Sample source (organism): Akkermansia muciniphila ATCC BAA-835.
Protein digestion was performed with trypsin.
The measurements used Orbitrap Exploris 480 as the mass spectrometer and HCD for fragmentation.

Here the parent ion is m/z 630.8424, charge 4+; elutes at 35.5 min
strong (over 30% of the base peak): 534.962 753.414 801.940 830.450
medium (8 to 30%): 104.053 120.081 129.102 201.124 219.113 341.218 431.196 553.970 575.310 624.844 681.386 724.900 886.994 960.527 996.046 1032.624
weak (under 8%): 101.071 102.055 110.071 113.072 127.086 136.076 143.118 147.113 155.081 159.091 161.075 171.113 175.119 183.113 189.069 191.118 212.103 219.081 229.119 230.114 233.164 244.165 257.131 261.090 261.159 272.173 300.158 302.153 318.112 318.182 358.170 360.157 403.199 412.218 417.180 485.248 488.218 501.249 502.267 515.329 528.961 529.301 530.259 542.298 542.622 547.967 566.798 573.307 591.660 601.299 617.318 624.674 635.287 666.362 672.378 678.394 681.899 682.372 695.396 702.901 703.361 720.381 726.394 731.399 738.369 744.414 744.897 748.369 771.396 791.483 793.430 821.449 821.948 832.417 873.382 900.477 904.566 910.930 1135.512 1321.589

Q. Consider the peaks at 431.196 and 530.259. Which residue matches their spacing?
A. The step is 99.063; valine (V) has residue mass 99.068 and matches it.

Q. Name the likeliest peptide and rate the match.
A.
- LGMEVAFLGPGSLVPRTEHSGIPR, probability 99%

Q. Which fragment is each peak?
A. 102.06 -> imm. E, 104.05 -> imm. M, 110.07 -> imm. H, 120.08 -> imm. F, 127.09 -> internal-GP-CO, 143.12 -> a2, 155.08 -> internal-GP, 161.08 -> internal-GM-CO, 171.11 -> b2, 175.12 -> y1, 183.11 -> internal-SL-H2O, 189.07 -> internal-GM, 191.12 -> internal-AF-CO, 201.12 -> internal-SL, 212.10 -> internal-GPG, 219.11 -> internal-AF, 229.12 -> internal-EV, 233.16 -> internal-FL-CO, 261.09 -> internal-ME, 261.16 -> internal-FL, 272.17 -> y2, 300.16 -> internal-EVA, 302.15 -> b3, 318.11 -> internal-GME, 318.18 -> internal-VAF, 360.16 -> internal-MEV, 403.20 -> a4, 417.18 -> internal-GMEV, 431.20 -> b4, 502.27 -> a5, 530.26 -> b5, 534.96 -> y15+++, 553.97 -> y16+++, 566.80 -> y10-NH3++, 573.31 -> a6, 575.31 -> y10++, 591.66 -> y17+++, 601.30 -> b6, 624.84 -> y11++, 666.36 -> y6, 672.38 -> y12-H2O++, 681.39 -> y12++, 724.90 -> y13++, 744.41 -> y14-H2O++, 744.90 -> y14-NH3++, 748.37 -> b7, 753.41 -> y14++, 793.43 -> y15-NH3++, 801.94 -> y15++, 821.45 -> y16-H2O++, 821.95 -> y16-H2O++ iso1, 830.45 -> y16++, 886.99 -> y17++, 960.53 -> y18++, 996.05 -> y19++

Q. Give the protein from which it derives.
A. Aspartate carbamoyltransferase catalytic subunit (pyrB, B2ULR3), residues 181 to 204.

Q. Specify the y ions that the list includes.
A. y1, y2, y6, y10, y11, y12, y13, y14, y15, y16, y17, y18 and y19.

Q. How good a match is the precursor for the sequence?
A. The error is +3.4 ppm, given a calculated m/z of 630.8402.